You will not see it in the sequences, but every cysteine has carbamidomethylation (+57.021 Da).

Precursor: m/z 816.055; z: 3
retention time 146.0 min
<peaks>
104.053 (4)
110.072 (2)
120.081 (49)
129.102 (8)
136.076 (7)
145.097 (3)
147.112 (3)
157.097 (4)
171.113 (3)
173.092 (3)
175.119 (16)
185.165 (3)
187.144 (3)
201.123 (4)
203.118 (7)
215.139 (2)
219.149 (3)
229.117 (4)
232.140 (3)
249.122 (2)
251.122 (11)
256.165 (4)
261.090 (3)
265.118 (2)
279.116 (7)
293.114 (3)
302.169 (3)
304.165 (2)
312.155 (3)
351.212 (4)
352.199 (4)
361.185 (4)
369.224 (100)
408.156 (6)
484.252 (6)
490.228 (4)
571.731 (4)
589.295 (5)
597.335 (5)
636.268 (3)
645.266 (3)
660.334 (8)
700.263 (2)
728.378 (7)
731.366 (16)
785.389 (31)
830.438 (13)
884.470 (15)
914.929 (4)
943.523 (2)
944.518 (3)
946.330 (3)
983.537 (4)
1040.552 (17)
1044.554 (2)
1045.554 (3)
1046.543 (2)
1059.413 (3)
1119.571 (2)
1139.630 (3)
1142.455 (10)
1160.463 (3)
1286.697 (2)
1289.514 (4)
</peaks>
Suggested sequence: FMEYEMDLTFVGVVGMLDPPR - firm
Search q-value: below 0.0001
Source protein: Sarcoplasmic/endoplasmic reticulum calcium ATPase 1 (Atp2a1, Q8R429)
Position in protein: 584-604
Species: Mus musculus
Precursor neutral mass: 2445.143 Da
Fragment annotation: {"y1 +R": 175.119, "y3 +PP": 369.224, "y4 +D": 484.252, "y5 +L": 597.335, "y6 +M": 728.378, "y7 +G": 785.389, "y8 +V": 884.470, "y9 +V": 983.537, "y10 +G": 1040.552, "y11 +V": 1139.630, "y12 +F": 1286.697, "b2 +FM": 279.116, "b3 +E": 408.156, "b5 +YE": 700.263, "b7 +MD": 946.330, "b8 +L": 1059.413, "b9 +T": 1160.463, "y3-H2O": 351.212, "y3-NH3": 352.199, "b9-H2O": 1142.455, "b10-H2O": 1289.514, "a2": 251.122, "internal VG-CO": 129.102, "internal VG": 157.097, "internal LT-CO": 187.144, "internal DL-CO": 201.123, "internal LT": 215.139, "internal DL": 229.117, "internal TF": 249.122, "internal VGV": 256.165, "internal ME": 261.090, "internal EY-CO": 265.118, "internal EY": 293.114, "internal FVG": 304.165, "Imm-M": 104.053, "Imm-F": 120.081, "Imm-Y": 136.076}

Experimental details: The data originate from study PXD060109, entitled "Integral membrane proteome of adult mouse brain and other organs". The biological material was derived from Mus musculus. Sample conditions: genotype: wild type; material: skeletal muscle; extract: integral membrane fraction (carbonate-extracted); time: adult. Digestion of the proteins employed trypsin.